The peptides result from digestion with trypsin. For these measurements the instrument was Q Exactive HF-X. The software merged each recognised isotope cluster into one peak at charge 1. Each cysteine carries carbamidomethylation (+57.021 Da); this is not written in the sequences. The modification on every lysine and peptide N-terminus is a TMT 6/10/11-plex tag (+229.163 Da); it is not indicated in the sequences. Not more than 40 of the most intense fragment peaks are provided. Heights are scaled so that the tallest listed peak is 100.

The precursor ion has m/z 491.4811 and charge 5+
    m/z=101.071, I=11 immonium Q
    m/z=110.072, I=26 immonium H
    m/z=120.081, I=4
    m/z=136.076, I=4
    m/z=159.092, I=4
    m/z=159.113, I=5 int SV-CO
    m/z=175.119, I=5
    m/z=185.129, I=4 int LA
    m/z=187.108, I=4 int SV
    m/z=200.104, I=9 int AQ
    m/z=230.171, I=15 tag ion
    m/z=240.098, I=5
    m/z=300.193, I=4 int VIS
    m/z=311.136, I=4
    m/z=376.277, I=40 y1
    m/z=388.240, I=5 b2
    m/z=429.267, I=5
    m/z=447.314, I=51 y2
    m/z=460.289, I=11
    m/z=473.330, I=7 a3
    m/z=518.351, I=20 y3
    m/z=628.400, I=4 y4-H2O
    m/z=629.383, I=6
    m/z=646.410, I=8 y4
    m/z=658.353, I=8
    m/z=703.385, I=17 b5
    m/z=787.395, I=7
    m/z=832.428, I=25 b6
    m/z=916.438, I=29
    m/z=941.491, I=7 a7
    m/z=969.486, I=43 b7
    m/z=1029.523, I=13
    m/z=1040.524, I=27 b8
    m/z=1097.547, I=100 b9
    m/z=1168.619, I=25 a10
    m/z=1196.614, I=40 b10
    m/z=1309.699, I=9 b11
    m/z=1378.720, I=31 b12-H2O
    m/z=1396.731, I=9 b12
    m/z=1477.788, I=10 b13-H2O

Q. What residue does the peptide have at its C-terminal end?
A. That is lysine (K).

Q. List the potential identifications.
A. GTLSDEHAGVISVLAQQAAK
Chance of being right: 99%
Also possible: none

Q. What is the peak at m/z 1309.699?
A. Ion b11 is the peak at m/z 1309.699: the first 11 residues (GTLSDEHAGVI), charge 1+.